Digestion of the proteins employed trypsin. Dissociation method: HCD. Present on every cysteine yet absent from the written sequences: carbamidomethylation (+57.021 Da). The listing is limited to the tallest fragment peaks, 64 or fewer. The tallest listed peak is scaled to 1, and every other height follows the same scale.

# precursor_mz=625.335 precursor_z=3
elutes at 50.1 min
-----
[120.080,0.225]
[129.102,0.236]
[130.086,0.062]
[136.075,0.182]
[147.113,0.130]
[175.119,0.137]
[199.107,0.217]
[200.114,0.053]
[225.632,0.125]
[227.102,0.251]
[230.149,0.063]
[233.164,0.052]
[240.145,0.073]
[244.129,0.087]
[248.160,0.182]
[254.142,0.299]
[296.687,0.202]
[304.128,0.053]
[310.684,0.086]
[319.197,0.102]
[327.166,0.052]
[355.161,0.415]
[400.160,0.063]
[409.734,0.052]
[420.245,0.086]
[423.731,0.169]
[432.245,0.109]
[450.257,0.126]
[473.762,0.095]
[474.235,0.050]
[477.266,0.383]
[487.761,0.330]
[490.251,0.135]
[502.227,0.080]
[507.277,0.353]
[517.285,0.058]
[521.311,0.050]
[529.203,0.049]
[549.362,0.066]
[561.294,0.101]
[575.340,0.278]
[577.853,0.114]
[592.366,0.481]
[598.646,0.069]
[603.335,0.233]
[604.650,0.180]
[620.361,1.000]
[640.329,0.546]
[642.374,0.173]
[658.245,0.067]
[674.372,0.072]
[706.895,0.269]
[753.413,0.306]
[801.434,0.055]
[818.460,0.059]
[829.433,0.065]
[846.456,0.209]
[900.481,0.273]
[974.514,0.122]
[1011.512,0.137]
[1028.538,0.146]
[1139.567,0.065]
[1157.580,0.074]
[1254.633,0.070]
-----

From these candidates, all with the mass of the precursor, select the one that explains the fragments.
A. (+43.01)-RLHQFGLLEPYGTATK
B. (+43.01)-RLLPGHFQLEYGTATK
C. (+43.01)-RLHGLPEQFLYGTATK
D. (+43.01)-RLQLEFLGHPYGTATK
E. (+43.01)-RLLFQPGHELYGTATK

Choose C, (+43.01)-RLHGLPEQFLYGTATK.

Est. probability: 99%
Fragment assignments: F immonium at 120.08; y1-H2O at 129.10; y1-NH3 at 130.09; Y immonium at 136.08; y1 at 147.11; internal-PE-CO at 199.11; b1 at 200.11; b3^2 at 225.63; internal-PE at 227.10; y2-H2O at 230.15; y2 at 248.16; b4^2 at 254.14; b5^2 at 310.68; y3 at 319.20; internal-PEQ at 355.16; y4 at 420.25; b7^2 at 423.73; b3-H2O at 432.25; b3 at 450.26; y5 at 477.27; b8^2 at 487.76; b4-NH3 at 490.25; internal-PEQF at 502.23; b4 at 507.28; b9^2 at 561.29; a5 at 592.37; b5-NH3 at 603.34; b5 at 620.36; y6 at 640.33; y7 at 753.41; a7 at 818.46; b7-NH3 at 829.43; b7 at 846.46; y8 at 900.48; b8 at 974.51; y9-NH3 at 1011.51; y9 at 1028.54; y10-H2O at 1139.57; y10 at 1157.58; y11 at 1254.63